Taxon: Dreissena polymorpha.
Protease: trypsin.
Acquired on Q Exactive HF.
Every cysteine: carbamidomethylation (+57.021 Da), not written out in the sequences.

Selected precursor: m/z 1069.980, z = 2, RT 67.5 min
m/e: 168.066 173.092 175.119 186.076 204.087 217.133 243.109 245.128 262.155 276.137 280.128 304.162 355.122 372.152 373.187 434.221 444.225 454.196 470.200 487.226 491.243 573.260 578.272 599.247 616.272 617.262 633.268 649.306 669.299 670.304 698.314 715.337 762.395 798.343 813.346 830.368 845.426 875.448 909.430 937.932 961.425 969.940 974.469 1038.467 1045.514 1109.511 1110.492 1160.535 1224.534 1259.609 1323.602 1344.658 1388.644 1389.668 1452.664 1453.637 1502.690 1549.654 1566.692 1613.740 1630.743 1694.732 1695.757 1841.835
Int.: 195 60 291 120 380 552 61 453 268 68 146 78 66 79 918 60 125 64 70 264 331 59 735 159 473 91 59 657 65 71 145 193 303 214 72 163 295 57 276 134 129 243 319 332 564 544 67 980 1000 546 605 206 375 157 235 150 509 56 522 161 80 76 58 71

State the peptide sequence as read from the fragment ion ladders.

Since the precursor at m/z 1069.980 has charge 2+, its neutral mass is 2137.945 Da.

Stepping through the y ions from the C-terminus, beginning from water plus a proton (19.018):
y1 175.119: +156.101 = R
y3 434.221: +259.102 = a gap (could be C(+57.02) + V, or M + Q, in either order)
y4 491.243: +57.022 = G
y5 578.272: +87.029 = S
y6 649.306: +71.034 = A
y7 762.395: +113.089 = L/I
y8 909.430: +147.035 = M(+15.99)
y9 1038.467: +129.037 = E
y10 1109.511: +71.044 = A
y11 1224.534: +115.023 = D
y12 1323.602: +99.068 = V
y13 1452.664: +129.062 = E
y14 1566.692: +114.028 = N
y15 1694.732: +128.040 = Q
Intact peptide (MH+) less the final y ion: 444.22 = residues left unassigned

So far the sequence reads (444.22 Da)QNEVDAEM(ox)LASG(259.102 Da)R, with masses in place of the unread parts. L = Leu or Ile.

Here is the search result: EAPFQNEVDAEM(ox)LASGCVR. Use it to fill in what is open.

EAPF weighs 444.201, for the gap of 444.22.
C(cam)V weighs 259.099, for the gap of 259.102.
The whole peptide comes to 2137.941 Da, against 2137.945 measured.

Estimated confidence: secure
Fragment matches: y1 (175.119); y3 (434.221); y4 (491.243); y5 (578.272); y6 (649.306); y7 (762.395); y8 (909.430); y9 (1038.467); y10 (1109.511); y11 (1224.534); y12 (1323.602); y13 (1452.664); y14 (1566.692); y15 (1694.732); y16 (1841.835); y17(2+) (969.940); b5 (573.260); y8-CH4SO (845.426); y9-CH4SO (974.469); y10-CH4SO (1045.514); y11-CH4SO (1160.535); y12-CH4SO (1259.609); y13-CH4SO (1388.644); y14-CH4SO (1502.690); y14-NH3 (1549.654); y15-CH4SO (1630.743); y17-NH3(2+) (961.425); b3-H2O (280.128); b6-H2O (669.299); b7-H2O (798.343); a2 (173.092); internal PF-CO (217.133); internal QN (243.109); internal PF (245.128); internal FQ (276.137); internal QNE (372.152); internal PFQ (373.187); internal APFQ (444.225); internal PFQNE (616.272); internal PFQNEV (715.337)